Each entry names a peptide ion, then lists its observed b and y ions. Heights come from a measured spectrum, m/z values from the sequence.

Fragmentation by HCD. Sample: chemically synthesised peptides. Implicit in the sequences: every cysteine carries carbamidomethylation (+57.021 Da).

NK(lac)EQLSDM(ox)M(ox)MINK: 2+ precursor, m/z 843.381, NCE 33
147.1128 17 y1
261.1557 34 y2
315.1663 100 b2
374.2398 6 y3
444.2089 25 b3
505.2803 6 y4
1001.4100 10 y8
1114.4941 6 y9
1242.5527 6 y10
1371.5953 7 y11

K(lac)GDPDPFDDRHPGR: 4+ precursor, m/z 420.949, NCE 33
165.1002 5 y3++
175.1190 38 y1
232.1404 7 y2
233.6297 3 y4++
258.1448 19 b2
311.6802 38 y5++
329.1932 30 y3
366.1809 14 y9+++
369.1937 63 y6++
373.1718 100 b3
426.7072 34 y7++
436.8742 2 y11+++
466.2521 12 y4
470.2245 13 b4
500.2414 51 y8++
548.7678 73 y9++
585.2515 17 b5
606.2812 3 y10++
654.8076 2 y11++
682.3043 3 b6

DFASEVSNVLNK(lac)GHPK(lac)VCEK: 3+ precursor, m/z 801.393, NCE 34
147.1128 30 y1
263.1026 100 b2
334.1397 34 b3
1376.6692 9 b12

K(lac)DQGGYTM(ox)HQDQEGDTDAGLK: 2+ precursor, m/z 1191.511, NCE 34
147.1128 96 y1
316.1503 45 b2
1234.5157 100 b10
1349.5426 63 b11
1477.6012 47 b12

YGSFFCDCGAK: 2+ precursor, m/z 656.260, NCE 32
147.1128 32 y1
218.1499 6 y2
221.0921 75 b2
275.1714 14 y3
308.1241 43 b3
355.6335 1 y6++
429.1677 10 y7++
435.2020 53 y4
502.7019 5 y8++
546.2179 3 y9++
550.2290 27 y5
574.7286 2 y10++
710.2596 73 y6
857.3281 100 y7
877.3185 1 b7
1004.3964 37 y8
1091.4285 24 y9
1148.4500 36 y10

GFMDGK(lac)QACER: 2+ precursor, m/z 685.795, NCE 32
175.1190 100 y1
205.0972 44 b2
304.1616 14 y2
336.1376 9 b3
354.6547 2 b6++
460.7164 10 y7++
598.7392 5 b10++
907.3978 9 b8
920.4254 17 y7

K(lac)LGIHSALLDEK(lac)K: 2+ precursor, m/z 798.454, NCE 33
147.1128 67 y1
314.2074 44 b2
347.2289 100 y2
371.2289 88 b3
476.2715 23 y3
484.3130 14 b4
556.8010 27 y9++
560.8217 9 b10++
591.2985 29 y4
621.3719 28 b5
641.8537 18 y11++
698.3958 12 y12++
704.3825 22 y5
708.4039 23 b6
779.4410 9 b7
817.4666 22 y6
888.5037 34 y7
892.5251 37 b8
975.5357 66 y8
1005.6091 28 b9
1112.5946 66 y9
1120.6361 29 b10
1249.6787 34 b11
1282.7002 33 y11
1449.7948 14 b12

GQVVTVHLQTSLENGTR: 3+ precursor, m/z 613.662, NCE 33
175.1190 15 y1
186.0873 100 b2
276.1666 1 y2
285.1557 20 b3
333.1881 4 y3
361.2032 3 b7++
384.2242 1 b4
447.2310 17 y4
485.2718 1 b5
576.2736 15 y5
628.3231 58 y11++
677.8573 12 y12++
689.3577 12 y6
728.3812 25 y13++
776.3897 22 y7
777.9153 43 y14++
827.4496 37 y15++
877.4374 36 y8
962.5418 1 b9
1005.4960 61 y9
1118.5801 63 y10
1255.6389 30 y11
1354.7074 4 y12
1455.7550 4 y13

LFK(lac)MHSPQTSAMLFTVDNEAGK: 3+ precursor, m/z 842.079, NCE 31
138.0893 1 y3++
147.1128 10 y1
204.1343 19 y2
261.1598 13 b2
275.1714 26 y3
366.6798 1 y7++
404.2140 10 y4
417.2036 5 y8++
457.2336 3 b7++
461.2758 20 b3
490.7378 2 y9++
518.2569 28 y5
521.2629 11 b8++
571.7868 11 b9++
612.8001 2 y11++
615.3028 12 b10++
633.2839 61 y6
650.8214 25 b11++
716.3416 7 b12++
729.3752 6 b5
732.3522 43 y7
742.3585 1 y14++
772.8836 2 b13++
816.4073 29 b6
833.4000 93 y8
854.9142 1 y16++
896.9417 1 b15++
898.4302 1 y17++
946.4759 1 b16++
966.9597 1 y18++
980.4683 100 y9
1041.5186 16 b8
1093.5524 35 y10
1125.5321 3 b19++
1132.5380 1 y20++
1142.5663 6 b9
1224.5929 11 y11
1229.5983 1 b10
1295.6300 8 y12
1300.6354 15 b11
1382.6620 3 y13
1431.6759 11 b12
1483.7097 2 y14
1544.7600 4 b13
1611.7683 1 y15
1691.8284 2 b14
1708.8210 1 y16
1795.8531 1 y17

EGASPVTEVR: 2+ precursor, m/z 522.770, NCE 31
175.1190 40 y1
187.0713 19 b2
258.1085 13 b3
274.1874 16 y2
302.1767 2 y5++
345.1405 5 b4
350.7030 40 y6++
394.2191 13 y7++
403.2299 10 y3
429.7376 2 y8++
442.1932 1 b5
504.2776 58 y4
603.3461 13 y5
700.3988 100 y6
787.4308 29 y7
858.4680 2 y8
915.4894 5 y9

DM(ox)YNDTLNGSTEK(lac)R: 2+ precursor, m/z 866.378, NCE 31
175.1190 57 y1
263.0696 100 b2
375.2350 41 y2
426.1329 24 b3
504.2776 16 y3
540.1759 16 b4
605.3253 37 y4
655.2028 2 b5
692.3574 13 y5
749.3788 54 y6
808.8647 3 y13++
863.4218 76 y7
976.5058 37 y8
1077.5535 30 y9
1192.5804 12 y10
1306.6233 17 y11
1469.6866 4 y12

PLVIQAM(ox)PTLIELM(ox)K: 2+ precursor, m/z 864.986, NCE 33
147.1128 5 y1
211.1441 100 b2
294.1482 13 y2
310.2125 82 b3
407.2323 12 y3
423.2966 14 b4
480.7754 1 y8++
536.2748 13 y4
551.3552 9 b5
622.3923 11 b6
649.3589 7 y5
762.4430 3 y6
769.4277 8 b7
863.4907 1 y7
960.5435 29 y8
967.5281 2 b9
1080.6122 5 b10
1107.5789 6 y9
1178.6160 10 y10
1193.6963 2 b11
1306.6746 6 y11
1322.7389 2 b12
1419.7585 6 y12
1518.8270 2 y13